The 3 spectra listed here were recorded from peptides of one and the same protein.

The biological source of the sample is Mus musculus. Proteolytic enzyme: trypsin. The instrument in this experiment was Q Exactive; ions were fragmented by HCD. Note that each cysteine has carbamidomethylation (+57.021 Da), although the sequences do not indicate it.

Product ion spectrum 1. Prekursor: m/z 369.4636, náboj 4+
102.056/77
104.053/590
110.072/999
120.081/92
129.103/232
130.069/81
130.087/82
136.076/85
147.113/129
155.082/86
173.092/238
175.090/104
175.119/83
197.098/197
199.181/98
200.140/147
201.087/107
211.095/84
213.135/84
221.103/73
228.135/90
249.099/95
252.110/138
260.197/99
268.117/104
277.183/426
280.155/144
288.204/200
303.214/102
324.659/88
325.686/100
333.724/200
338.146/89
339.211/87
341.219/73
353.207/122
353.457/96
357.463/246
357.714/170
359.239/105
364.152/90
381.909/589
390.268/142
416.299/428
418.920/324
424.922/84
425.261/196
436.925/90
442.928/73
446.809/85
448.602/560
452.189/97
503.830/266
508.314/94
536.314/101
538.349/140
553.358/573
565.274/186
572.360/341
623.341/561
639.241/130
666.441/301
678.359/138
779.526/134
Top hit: MAEHNLLLHLRK
Confidence in the match: confident, 99%
Annotation: 110.072 is imm H, 104.053 is imm M, 381.909 is y9(3+), 553.358 is y4, 448.602 is y11(3+), 416.299 is y3, 277.183 is y4(2+), 572.360 is y9(2+), 666.441 is y5, 503.830 is y8(2+), 173.092 is AE-CO internal, 129.103 is y1-H2O, 333.724 is y5(2+), 200.140 is y3-NH3(2+), 390.268 is y6(2+), 252.110 is HN internal, 779.526 is y6, 147.113 is y1, 201.087 is AE internal, 175.090 is a2, 303.214 is y2, 452.189 is AEHN internal, 228.135 is NL internal, 338.146 is AEH internal, 446.809 is y7(2+), 424.922 is y10(3+), 130.087 is y1-NH3, 102.056 is imm E, 341.219 is NLL internal

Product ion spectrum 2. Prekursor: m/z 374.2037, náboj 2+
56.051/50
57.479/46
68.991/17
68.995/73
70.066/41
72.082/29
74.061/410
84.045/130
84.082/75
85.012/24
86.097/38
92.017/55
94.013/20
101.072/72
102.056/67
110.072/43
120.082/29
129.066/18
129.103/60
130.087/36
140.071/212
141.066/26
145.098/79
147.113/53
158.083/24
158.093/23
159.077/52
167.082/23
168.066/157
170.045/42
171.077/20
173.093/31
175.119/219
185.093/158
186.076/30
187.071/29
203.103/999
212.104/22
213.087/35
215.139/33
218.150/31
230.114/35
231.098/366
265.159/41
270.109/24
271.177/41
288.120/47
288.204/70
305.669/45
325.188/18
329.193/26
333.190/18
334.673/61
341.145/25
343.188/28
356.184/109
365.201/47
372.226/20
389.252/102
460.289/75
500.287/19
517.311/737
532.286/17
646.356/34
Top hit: TEGATLR
Confidence in the match: confident, 99%
Annotation: 203.103 is a2, 517.311 is y5, 74.061 is a1, 231.098 is b2, 175.119 is y1, 84.045 is imm E-H2O, 389.252 is y3, 145.098 is AT-CO internal, 460.289 is y4, 101.072 is GA-CO internal, 288.204 is y2, 102.056 is imm E, 159.077 is EG-CO internal, 288.120 is b3, 365.201 is p-H2O(2+), 271.177 is y2-NH3, 86.097 is imm L/I, 230.114 is GAT internal, 213.087 is b2-H2O, 646.356 is y6, 215.139 is TL internal, 173.093 is AT internal, 187.071 is EG internal, 341.145 is b4-H2O, 270.109 is b3-H2O, 158.093 is y1-NH3, 212.104 is GAT-H2O internal, 372.226 is y3-NH3, 500.287 is y5-NH3, 129.066 is GA internal

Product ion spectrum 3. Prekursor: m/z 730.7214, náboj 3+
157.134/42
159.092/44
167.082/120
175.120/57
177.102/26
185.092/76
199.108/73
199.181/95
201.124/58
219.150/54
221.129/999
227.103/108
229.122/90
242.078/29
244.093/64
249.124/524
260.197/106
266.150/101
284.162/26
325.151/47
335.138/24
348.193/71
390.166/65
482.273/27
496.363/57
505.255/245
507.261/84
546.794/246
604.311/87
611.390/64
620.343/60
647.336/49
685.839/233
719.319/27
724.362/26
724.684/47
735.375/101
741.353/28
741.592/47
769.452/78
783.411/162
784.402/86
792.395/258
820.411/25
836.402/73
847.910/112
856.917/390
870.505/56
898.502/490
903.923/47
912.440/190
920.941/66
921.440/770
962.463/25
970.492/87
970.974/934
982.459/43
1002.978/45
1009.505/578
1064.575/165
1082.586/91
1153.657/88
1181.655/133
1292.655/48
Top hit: RILIDTGEPSVPEYISCLK
Confidence in the match: confident, 99%
Annotation: 1009.505 is y8, 898.502 is b8, 505.255 is y8(2+), 1064.575 is b10-H2O, 783.411 is y6, 1181.655 is b11, 847.910 is y15(2+), 260.197 is y2, 266.150 is PSV-H2O internal, 1082.586 is b10, 1153.657 is a11, 507.261 is y4, 769.452 is b7, 390.166 is PEY internal, 611.390 is b5, 620.343 is y5, 496.363 is b4, 870.505 is a8, 1292.655 is y11, 284.162 is PSV internal

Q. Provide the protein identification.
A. Endoribonuclease LACTB2 (Lactb2, Q99KR3).

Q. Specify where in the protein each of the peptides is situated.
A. RILIDTGEPSVPEYISCLK (42-60), TEGATLR (132-138), MAEHNLLLHLRK (256-267).

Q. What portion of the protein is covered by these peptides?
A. 38 of 288 residues, which is 13%.